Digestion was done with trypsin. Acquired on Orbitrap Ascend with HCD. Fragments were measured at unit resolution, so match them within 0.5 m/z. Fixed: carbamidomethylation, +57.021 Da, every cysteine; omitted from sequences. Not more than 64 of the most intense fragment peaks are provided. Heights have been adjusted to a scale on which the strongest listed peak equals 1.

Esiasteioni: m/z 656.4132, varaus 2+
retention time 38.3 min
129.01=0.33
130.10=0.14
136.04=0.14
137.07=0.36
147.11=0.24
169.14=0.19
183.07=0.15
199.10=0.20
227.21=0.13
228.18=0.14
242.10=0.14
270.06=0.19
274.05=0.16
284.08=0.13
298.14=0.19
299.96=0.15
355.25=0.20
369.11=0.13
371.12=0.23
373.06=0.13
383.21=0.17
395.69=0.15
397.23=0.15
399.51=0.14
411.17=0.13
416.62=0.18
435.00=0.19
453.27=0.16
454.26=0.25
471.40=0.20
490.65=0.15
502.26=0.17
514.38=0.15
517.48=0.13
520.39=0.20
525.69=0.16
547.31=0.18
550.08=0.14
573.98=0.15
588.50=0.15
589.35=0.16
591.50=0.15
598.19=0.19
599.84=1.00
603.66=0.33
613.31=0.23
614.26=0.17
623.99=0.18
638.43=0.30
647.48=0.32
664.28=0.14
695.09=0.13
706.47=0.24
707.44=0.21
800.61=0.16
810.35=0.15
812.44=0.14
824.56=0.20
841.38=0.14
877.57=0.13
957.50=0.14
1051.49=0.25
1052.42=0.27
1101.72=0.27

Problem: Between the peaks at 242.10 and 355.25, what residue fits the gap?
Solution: A residue mass of 113.08, that of leucine or isoleucine (L/I), matches the observed gap of 113.15.

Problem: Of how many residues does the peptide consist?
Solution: Peptide length = 12 residues.

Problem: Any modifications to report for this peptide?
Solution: Yes. The peptide carries the following: a heavy SILAC label on K6 and a heavy SILAC label on K12.

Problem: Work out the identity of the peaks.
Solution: y1-H2O 137.07; a2 183.07; y2 242.10; y3 355.25; b4 383.21; y11++ 599.84; precursor-H2O++ 647.48; y6 664.28; y7 800.61; b9 957.50; y10 1101.72

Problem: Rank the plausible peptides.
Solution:
- LPATEK(+8)PVLLSK(+8) (99%)

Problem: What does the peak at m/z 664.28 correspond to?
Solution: What appears at m/z 664.28 is y6, namely the last 6 residues (PVLLSK), charge 1+.

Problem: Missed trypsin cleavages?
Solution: No, none.

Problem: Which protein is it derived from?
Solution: Hypoxia up-regulated protein 1 (HYOU1, Q9Y4L1), residues 878 to 889.

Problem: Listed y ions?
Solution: y2, y3, y6, y7, y10 and y11.